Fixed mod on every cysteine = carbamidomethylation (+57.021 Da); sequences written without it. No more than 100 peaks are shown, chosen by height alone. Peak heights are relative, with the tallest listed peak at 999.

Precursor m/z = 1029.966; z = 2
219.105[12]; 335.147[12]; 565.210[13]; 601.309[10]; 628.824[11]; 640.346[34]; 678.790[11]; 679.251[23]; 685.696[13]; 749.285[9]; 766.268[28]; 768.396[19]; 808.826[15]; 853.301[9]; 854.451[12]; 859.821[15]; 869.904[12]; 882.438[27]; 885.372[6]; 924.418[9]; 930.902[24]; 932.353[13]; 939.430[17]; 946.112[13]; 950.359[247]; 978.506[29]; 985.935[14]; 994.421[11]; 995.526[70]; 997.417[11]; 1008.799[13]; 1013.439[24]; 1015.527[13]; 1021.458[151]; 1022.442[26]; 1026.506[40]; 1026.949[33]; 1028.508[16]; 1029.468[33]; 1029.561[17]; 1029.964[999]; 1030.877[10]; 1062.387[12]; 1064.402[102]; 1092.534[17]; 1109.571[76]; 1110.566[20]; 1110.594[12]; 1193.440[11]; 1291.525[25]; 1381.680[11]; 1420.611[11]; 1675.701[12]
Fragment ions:
y(2) +CR 335.147
y(4) +DD 565.210
y(5) +N 679.251
y(6) +S 766.268
y(7) +S 853.301
y(8) +P 950.359
y(9) +N 1064.402
y(11) +NI 1291.525
y(14) +QQQ 1675.701
y(16)^2+ +GQ 930.902
b(6) 640.346
b(7) +Q 768.396
b(8) +N 882.438
b(9) +I 995.526
b(10) +N 1109.571
y(8)-H2O 932.353
b(9)-NH3 978.506
b(10)-NH3 1092.534
precursor-NH3^2+ 1021.458
precursor^2+ 1029.964
b(10) M+1 1110.566
First choice: VVGQQQQNINPSSNDDCR
Estimated probability: 99%
PTMs: only the fixed ones
Calculated monoisotopic mass: 2057.9185 Da
Explained intensity: 80%
Measured neutral mass: 2057.917 Da
Residues the ladder does not order: G3-Q4, C17-R18

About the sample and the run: The sample was prepared from Arabidopsis thaliana. Sample conditions: extract: IgG bead affinity purification, in-gel tryptic digest. The digest was prepared with trypsin. Instrument of acquisition: maXis.